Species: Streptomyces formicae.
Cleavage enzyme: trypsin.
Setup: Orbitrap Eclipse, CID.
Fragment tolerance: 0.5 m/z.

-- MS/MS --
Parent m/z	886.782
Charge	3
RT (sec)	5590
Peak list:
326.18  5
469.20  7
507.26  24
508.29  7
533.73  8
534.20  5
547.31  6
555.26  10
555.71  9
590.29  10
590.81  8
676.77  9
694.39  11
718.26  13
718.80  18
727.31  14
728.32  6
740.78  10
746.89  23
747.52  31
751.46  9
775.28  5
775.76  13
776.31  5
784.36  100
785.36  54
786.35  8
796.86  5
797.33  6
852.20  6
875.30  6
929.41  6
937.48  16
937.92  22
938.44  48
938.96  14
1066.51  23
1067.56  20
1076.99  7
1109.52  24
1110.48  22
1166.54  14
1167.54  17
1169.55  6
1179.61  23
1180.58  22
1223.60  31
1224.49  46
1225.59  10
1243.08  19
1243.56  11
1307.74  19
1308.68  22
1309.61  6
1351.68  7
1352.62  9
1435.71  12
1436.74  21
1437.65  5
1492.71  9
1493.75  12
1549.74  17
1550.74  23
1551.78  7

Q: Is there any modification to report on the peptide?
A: Yes. Modification entry: a TMTpro tag on the N-terminus.

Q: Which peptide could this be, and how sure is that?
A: [TMTpro]-ELFGWELQQGGPEVGGYGQFR
How sure: very strong, 99%
Runners-up: -

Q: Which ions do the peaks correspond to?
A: 507.26 (y4), 727.31 (y6), 784.36 (y7), 1109.52 (y10), 555.26 (y10 2+), 1166.54 (y11), 1223.60 (y12), 1351.68 (y13), 676.77 (y13 2+), 740.78 (y14 2+), 797.33 (y15 2+), 547.31 (b2), 694.39 (b3), 751.46 (b4), 937.48 (b5), 469.20 (b5 2+), 1066.51 (b6), 533.73 (b6 2+), 1179.61 (b7), 590.29 (b7 2+), 1307.74 (b8), 1435.71 (b9), 1492.71 (b10), 746.89 (b10 2+), 1549.74 (b11), 775.76 (b11 2+), 938.44 (b14 2+), 1076.99 (b17 2+), 1169.55 (b19 2+), 1243.08 (b20 2+), 508.29 (y4 isotope), 728.32 (y6 isotope), 785.36 (y7 isotope)

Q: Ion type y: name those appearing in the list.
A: y4, y6, y7, y10, y11, y12, y13, y14 and y15.